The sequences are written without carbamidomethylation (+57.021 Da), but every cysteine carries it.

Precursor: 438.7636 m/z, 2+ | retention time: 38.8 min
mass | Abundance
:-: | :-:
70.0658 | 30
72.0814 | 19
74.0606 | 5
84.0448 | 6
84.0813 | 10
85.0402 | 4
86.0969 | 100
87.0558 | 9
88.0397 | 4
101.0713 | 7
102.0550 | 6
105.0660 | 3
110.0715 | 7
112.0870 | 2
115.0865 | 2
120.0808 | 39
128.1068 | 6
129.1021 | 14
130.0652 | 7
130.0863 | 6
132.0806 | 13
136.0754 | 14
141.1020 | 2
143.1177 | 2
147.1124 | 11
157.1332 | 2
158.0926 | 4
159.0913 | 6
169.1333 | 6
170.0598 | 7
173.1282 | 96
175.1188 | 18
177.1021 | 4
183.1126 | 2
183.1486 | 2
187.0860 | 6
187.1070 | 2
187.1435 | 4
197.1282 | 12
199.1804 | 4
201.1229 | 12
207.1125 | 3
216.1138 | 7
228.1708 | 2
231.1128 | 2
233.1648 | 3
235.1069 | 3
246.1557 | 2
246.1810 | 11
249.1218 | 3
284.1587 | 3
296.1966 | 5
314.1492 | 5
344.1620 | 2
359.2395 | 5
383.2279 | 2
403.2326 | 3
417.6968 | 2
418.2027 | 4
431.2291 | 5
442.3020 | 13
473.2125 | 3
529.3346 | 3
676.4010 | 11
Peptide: SIFSPVVK (98%)
Elemental formula: C42H69N9O11; Monoisotopic mass: 875.5117 Da; Precursor error: +1.1 ppm; From protein: Myoferlin (MYOF, Q9NZM1); Residues: 1230-1237; Observed mass: 875.513 Da; Order not shown by the fragments: S1-I2, P5-V6
Annotated peaks:
y1	147.1124
y2	246.1810
y4	442.3020
y5	529.3346
y6	676.4010
b2	201.1229
y1-H2O	129.1021
y1-NH3	130.0863
y2-H2O	228.1708
b2-H2O	183.1126
a2	173.1282
PV-CO internal	169.1333
PV internal	197.1282
FS-CO internal	207.1125
FS internal	235.1069
SPV internal	284.1587
PVV internal	296.1966
SPVV internal	383.2279
FSPV internal	431.2291
immonium P	70.0658
immonium V	72.0814
immonium K-NH3	84.0813
immonium L/I	86.0969
immonium F	120.0808

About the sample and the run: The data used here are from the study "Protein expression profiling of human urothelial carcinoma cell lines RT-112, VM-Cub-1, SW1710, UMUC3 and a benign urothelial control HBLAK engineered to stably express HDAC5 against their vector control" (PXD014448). The origin of the sample is Homo sapiens. Cells lysed in urea/thiourea/CHAPS buffer, proteins stacked in acrylamide gel, in-gel trypsin digestion; label-free LC-MS on Ultimate 3000 RSLC with 2 h gradient and Q Exactive Plus, data-dependent top10; MaxQuant LFQ. Recorded for this sample: strain: VM-CUB-1; material: cultured cells; genotype: empty vector control; health: urothelial carcinoma; medium: DMEM GlutaMAX with 10% fetal calf serum. Peptides were produced with trypsin as the protease. Precursors were fragmented using HCD.